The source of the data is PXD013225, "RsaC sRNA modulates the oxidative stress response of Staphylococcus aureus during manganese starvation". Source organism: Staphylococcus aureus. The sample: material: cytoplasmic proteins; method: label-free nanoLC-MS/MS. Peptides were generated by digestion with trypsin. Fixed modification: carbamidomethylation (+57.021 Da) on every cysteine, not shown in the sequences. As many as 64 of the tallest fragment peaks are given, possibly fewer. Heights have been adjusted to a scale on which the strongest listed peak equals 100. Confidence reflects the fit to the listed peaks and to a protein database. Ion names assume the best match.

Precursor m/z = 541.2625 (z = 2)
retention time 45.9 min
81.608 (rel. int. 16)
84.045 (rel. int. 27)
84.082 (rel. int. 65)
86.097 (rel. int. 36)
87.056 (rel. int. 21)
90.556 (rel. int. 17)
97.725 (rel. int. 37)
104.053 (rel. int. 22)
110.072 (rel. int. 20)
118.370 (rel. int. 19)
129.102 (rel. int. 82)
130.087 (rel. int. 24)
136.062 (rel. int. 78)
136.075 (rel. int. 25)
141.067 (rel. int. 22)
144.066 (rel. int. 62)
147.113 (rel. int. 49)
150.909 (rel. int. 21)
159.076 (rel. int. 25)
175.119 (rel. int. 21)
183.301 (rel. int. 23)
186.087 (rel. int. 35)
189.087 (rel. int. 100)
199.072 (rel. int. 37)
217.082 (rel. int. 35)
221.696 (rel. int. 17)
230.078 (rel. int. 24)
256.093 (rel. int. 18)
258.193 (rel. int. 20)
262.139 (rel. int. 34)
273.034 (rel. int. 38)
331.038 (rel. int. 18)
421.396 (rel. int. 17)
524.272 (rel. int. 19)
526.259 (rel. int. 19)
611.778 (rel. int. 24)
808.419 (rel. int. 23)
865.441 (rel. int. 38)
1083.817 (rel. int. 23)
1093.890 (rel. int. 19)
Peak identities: y1 at 147.113, y2 at 262.139, y4 at 524.272, y8 at 808.419, y9 at 865.441, b2 at 217.082, y1-18 at 129.102, y1-17 at 130.087, b2-18 at 199.072, b3-18 at 256.093, a2 at 189.087, GGA internal at 186.087, immonium K-17 at 84.082, immonium Y at 136.075
What it could be: {"DTGGGAVYVDK": "99%"}
Precursor mass error: +1.6 ppm
Explained intensity: 46%
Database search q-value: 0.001